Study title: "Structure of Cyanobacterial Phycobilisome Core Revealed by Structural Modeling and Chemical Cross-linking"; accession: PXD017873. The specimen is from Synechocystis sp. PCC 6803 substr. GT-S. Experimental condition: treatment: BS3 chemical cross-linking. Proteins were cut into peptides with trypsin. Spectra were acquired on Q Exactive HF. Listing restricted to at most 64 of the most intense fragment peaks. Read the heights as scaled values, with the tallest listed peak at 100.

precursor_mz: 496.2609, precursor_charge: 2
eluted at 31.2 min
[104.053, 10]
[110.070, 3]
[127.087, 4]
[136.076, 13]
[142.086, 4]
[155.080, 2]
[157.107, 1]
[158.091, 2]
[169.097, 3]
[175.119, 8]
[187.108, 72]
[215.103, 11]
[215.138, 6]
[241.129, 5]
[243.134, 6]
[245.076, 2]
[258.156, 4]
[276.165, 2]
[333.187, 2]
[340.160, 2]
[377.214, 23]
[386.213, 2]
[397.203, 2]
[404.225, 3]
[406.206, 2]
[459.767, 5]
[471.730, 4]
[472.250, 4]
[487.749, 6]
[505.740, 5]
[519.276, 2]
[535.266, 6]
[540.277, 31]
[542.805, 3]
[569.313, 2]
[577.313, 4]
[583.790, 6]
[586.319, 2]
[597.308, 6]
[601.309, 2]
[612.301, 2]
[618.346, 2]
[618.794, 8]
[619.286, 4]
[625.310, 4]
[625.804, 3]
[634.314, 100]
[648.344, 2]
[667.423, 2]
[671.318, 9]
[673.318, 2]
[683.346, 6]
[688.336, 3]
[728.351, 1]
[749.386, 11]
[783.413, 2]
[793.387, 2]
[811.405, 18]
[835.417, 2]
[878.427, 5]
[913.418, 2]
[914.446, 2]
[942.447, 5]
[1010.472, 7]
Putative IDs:
- IEMVAEATK (probable, 90%)
Chemical formula: C42H74N10O15S
Theoretical neutral mass: 990.5056 Da
Source protein: Slr1258 protein (slr1258, P73798)
Location: 179-187
Observed mass: 990.507 Da
Residues whose order the peaks leave open: A5-E6, A7-K9
Fragment ions:
  104.053 imm M
  215.138 a2
  243.134 b2
  487.749 parent-NH3^2
  519.276 y5
  618.346 y6
  673.318 b6
  749.386 y7
  878.427 y8